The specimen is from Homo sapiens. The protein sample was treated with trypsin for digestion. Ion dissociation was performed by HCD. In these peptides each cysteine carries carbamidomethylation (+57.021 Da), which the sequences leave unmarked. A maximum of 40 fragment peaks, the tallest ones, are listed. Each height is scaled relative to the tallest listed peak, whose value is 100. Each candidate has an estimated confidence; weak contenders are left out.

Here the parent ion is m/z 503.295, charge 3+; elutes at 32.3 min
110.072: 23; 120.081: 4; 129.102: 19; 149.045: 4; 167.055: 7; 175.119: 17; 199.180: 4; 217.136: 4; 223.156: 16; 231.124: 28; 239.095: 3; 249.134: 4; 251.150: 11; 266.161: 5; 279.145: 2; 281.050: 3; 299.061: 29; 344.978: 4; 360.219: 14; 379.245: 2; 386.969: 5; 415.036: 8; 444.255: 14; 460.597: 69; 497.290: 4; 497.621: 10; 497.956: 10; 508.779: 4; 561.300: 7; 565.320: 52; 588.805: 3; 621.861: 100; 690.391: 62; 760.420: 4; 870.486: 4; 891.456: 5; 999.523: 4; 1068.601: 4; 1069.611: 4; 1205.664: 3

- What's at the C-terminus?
  Arginine, symbol R.

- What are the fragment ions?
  {"y1": 175.119, "y5": 561.300, "y8²⁺": 444.255, "y9²⁺": 508.779, "y10²⁺": 565.320, "y11²⁺": 621.861, "y12²⁺": 690.391, "y12³⁺": 460.597, "b2": 266.161, "b3": 379.245, "y8-NH3": 870.486, "y9-NH3": 999.523, "b2-NH3": 249.134, "precursor-H2O³⁺": 497.290, "precursor-NH3³⁺": 497.621, "HI-CO internal": 223.156, "HI internal": 251.150, "immonium H": 110.072, "precursor-NH3³⁺ M+1": 497.956}

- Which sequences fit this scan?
  KHIIEGLRGSLER
Confidence in the match: 99%